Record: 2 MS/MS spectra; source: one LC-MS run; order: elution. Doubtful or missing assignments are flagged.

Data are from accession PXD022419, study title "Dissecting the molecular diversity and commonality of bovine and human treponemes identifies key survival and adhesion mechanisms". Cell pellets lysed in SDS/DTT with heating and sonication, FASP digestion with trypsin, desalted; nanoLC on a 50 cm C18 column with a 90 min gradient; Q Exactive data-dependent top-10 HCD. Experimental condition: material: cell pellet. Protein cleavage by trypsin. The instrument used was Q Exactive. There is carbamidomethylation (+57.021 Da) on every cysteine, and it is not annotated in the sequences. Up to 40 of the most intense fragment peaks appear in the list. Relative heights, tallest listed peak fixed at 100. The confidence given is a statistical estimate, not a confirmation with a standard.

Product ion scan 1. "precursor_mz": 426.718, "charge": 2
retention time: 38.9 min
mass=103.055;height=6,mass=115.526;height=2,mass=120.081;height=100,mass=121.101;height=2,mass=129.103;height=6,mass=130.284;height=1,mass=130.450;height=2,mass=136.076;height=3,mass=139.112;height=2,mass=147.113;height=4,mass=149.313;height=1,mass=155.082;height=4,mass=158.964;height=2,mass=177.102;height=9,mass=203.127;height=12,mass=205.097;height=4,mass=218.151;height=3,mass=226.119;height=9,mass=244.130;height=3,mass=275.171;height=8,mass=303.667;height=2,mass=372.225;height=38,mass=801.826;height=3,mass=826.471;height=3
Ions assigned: 120.081 immonium F | 372.225 y4 | 177.102 a2 | 226.119 internal PGA | 275.171 y3 | 129.103 y1-H2O | 205.097 b2 | 147.113 y1 | 155.082 internal PG | 218.151 y2
Candidate: FGFEPGAK, 90%
Theoretical neutral mass: 851.4178 Da; Share of listed intensity explained: 81%; Order not shown by the fragments: F1-G2, F3-E4

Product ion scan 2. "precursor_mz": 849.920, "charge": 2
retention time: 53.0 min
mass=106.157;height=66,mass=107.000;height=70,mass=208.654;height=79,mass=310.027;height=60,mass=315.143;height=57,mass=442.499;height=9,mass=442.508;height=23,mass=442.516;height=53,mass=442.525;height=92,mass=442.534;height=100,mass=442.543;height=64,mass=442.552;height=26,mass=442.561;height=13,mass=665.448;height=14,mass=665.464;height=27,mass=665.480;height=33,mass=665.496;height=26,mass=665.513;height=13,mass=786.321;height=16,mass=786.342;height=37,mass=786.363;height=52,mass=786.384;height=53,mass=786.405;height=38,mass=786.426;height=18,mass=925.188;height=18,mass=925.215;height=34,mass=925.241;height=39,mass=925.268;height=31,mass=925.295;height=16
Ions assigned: nothing assigned
Candidate: no peptide assigned